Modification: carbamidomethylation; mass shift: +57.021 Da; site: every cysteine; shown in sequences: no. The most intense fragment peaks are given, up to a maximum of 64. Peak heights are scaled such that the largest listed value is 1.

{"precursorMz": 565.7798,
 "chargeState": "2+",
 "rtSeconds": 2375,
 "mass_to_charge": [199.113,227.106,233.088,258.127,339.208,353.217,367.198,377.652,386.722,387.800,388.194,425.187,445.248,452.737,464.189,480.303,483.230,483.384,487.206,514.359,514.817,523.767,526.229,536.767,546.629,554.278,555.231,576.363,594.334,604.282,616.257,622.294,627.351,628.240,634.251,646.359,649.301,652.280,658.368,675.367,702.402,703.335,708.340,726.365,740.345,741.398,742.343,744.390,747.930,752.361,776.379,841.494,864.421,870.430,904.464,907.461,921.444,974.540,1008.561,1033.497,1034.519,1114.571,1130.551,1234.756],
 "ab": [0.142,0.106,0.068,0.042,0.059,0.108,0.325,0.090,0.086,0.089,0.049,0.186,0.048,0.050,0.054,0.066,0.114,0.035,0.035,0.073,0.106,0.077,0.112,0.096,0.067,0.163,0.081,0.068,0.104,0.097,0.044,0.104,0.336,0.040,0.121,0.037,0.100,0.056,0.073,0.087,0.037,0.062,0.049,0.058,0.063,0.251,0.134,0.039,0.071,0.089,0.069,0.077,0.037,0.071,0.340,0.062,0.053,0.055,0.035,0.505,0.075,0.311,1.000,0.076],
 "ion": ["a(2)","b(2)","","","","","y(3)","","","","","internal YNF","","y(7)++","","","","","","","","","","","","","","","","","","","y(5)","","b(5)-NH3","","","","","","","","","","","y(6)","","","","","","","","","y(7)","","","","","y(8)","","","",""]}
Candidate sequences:
1. PEYNFIGYK (99%)
Modifications: none
Mass error: +0.6 ppm
Share of listed intensity explained: 32%
Cleavages seen: 5 of 8
Species: Homo sapiens
Residues the ladder does not order: F5-I6, G7-K9

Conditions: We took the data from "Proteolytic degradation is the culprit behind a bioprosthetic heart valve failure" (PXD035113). This sample is of Homo sapiens origin. The digesting enzyme was trypsin. Instrument used: maXis.